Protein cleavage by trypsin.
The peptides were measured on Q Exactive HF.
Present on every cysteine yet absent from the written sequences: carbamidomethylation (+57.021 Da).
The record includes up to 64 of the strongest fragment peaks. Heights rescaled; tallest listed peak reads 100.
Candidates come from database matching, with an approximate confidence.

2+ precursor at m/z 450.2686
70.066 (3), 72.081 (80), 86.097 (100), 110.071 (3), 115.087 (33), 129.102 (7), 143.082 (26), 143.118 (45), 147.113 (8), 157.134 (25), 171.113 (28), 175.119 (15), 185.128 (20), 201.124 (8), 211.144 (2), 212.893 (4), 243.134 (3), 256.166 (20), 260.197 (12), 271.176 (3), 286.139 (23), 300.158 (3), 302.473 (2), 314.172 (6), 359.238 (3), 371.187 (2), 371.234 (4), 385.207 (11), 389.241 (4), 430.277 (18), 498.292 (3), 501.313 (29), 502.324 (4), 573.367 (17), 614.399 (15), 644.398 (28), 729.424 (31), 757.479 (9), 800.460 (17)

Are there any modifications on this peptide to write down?
None.

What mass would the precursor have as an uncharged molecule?
Evaluating 2 × (m/z − 1.00728) gives 898.523 Da.

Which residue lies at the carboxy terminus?
Arginine, R.

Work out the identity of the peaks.
175.119 [y1 +R], 359.238 [y3 +AL], 430.277 [y4 +A], 501.313 [y5 +A], 614.399 [y6 +L], 729.424 [y7 +D], 800.460 [y8 +A], 171.113 [b2 +VA], 286.139 [b3 +D], 271.176 [y2-NH3], 143.118 [a2], 157.134 [internal LA-CO], 185.128 [internal LA], 72.081 [immonium V], 86.097 [immonium L/I]

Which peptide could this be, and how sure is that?
VADLAAALR
Estimated probability: 0.99
Other candidates: none
Likely co-fragmented peptide: AALAAIEIK [z=2] - 143.082 [b2], 147.113 [y1], 256.166 [b3], 260.197 [y2], 389.241 [y3], 502.324 [y4], 644.398 [y6], 757.479 [y7]